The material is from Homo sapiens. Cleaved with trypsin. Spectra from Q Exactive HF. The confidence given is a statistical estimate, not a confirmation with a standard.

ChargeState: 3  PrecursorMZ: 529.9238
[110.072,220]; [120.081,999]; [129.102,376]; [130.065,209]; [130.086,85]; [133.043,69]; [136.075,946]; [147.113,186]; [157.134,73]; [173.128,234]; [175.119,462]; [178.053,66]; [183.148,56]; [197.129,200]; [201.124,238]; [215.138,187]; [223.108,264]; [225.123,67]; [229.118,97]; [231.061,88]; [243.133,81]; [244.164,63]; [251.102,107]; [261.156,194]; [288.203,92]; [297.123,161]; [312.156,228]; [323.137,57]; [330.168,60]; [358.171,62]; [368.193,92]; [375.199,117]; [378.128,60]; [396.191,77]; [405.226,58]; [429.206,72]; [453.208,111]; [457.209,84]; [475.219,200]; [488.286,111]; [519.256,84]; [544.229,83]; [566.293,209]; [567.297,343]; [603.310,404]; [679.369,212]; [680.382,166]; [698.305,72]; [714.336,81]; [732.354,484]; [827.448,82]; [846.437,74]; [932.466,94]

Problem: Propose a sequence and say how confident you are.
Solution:
1) ELSYYSLEDLNNK (99%)

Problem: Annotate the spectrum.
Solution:
  129.102 y1-H2O
  130.086 y1-NH3
  136.075 imm Y
  147.113 y1
  215.138 a2
  225.123 b2-H2O
  243.133 b2
  261.156 y2
  312.156 b3-H2O
  330.168 b3
  358.171 y3-NH3
  375.199 y3
  475.219 b4-H2O
  488.286 y4
  603.310 y5
  714.336 y6-H2O
  732.354 y6
  932.466 y8

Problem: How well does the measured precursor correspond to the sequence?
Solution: Computed m/z 529.9227, giving +2.0 ppm error.

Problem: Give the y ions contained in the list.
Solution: y1, y2, y3, y4, y5, y6 and y8.